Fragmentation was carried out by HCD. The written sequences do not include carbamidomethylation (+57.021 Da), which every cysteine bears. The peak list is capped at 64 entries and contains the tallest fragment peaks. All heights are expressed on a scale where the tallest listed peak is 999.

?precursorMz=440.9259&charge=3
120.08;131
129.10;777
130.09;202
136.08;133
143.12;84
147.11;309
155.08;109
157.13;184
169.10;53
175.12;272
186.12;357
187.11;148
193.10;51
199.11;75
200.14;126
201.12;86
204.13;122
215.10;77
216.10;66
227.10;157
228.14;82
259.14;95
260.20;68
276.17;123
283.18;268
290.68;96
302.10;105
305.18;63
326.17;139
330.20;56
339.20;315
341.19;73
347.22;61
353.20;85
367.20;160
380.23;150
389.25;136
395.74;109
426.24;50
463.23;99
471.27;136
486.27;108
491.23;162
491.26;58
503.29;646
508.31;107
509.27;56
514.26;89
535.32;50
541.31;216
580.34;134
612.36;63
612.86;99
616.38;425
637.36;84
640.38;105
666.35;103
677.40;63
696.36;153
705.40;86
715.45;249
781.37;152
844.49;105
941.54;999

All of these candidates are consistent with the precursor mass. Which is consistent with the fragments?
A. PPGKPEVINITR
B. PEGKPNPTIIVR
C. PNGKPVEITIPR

Choice A (PPGKPEVINITR).

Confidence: very strong
Peaks accounted for:
- y1, 175.12
- y2, 276.17
- y3, 389.25
- y4, 503.29
- y5, 616.38
- y6, 715.45
- y7, 844.49
- y8, 941.54
- y8^2, 471.27
- y9^2, 535.32
- y11^2, 612.36
- b4, 380.23
- b7, 705.40
- b7^2, 353.20
- y2-NH3, 259.14
- y3-H2O^2, 186.12
- y4-NH3, 486.27
- a7, 677.40
- internal PGK, 283.18
- internal PEV, 326.17
- internal PGKPE, 509.27